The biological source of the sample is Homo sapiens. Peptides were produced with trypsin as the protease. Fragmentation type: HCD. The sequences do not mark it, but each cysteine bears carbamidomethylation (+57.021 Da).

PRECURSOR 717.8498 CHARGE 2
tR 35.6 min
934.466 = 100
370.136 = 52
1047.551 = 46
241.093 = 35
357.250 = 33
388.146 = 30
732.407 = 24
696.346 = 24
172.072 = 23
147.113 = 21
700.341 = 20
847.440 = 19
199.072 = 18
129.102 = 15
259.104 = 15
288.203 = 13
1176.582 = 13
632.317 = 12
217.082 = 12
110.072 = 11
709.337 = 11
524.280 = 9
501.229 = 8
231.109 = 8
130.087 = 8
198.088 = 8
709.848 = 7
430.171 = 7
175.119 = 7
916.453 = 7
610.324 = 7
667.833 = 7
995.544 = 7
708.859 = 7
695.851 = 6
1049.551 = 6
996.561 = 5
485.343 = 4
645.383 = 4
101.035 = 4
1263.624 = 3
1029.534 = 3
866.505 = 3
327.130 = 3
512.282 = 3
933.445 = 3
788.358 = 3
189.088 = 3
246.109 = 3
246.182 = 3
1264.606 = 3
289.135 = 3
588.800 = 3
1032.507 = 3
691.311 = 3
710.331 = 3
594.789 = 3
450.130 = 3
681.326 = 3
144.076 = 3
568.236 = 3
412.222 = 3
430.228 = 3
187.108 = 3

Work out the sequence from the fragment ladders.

Precursor record: m/z 717.8498 | charge 2+ | neutral mass 1433.685 Da.

From a start of water plus a proton (19.018), the y ions read from the C-terminal end:
y1 147.113: +128.095 = K
y3 357.250: +210.137 = possibly L/I + P (order not shown)
y4 485.343: +128.093 = K
y6 732.407: +247.064 = possibly C(+57.02) + S (order not shown)
y7 847.440: +115.033 = D
y8 934.466: +87.026 = S
y9 1047.551: +113.085 = L/I
y10 1176.582: +129.031 = E
y11 1263.624: +87.042 = S
The last y ion falls 171.07 short of MH+, which corresponds to possibly G + N (order not shown)

b ladder as read from the N-terminus, with a proton (1.007) as the base:
b1 101.035: +100.028 = G with the terminal +43.01
b2 172.072: +71.037 = A
b3 259.104: +87.032 = S
b4 388.146: +129.042 = E
b5 501.229: +113.083 = L/I

These singly charged ions give only part of the sequence: [Carbamyl]-GASELSD<247.064>K<210.137>K. Mass does not tell L from I, so L stands for either.

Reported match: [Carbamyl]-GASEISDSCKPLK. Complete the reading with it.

The gap of 247.064 is SC[Carbamidomethyl], calculated 247.063.
The gap of 210.137 is PL, calculated 210.137.
Its calculated mass is 1433.682 Da, and the precursor gives 1433.685.

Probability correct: 99%
Fragment assignments: 934.466 = y(8); 370.136 = b(4)-H2O; 1047.551 = y(9); 241.093 = b(3)-H2O; 357.250 = y(3); 388.146 = b(4); 732.407 = y(6); 172.072 = b(2); 147.113 = y(1); 847.440 = y(7); 199.072 = internal SE-H2O; 129.102 = y(1)-H2O; 259.104 = b(3); 1176.582 = y(10); 632.317 = y(11)++; 217.082 = internal SE; 709.337 = precursor-NH3++; 524.280 = y(9)++; 501.229 = b(5); 231.109 = a(3); 130.087 = y(1)-NH3; 916.453 = y(8)-H2O; 667.833 = y(12)++; 485.343 = y(4); 101.035 = b(1); 1263.624 = y(11); 1029.534 = y(9)-H2O; 189.088 = internal SE-CO; 289.135 = internal CK; 588.800 = y(10)++; 450.130 = internal SDSC; 144.076 = a(2)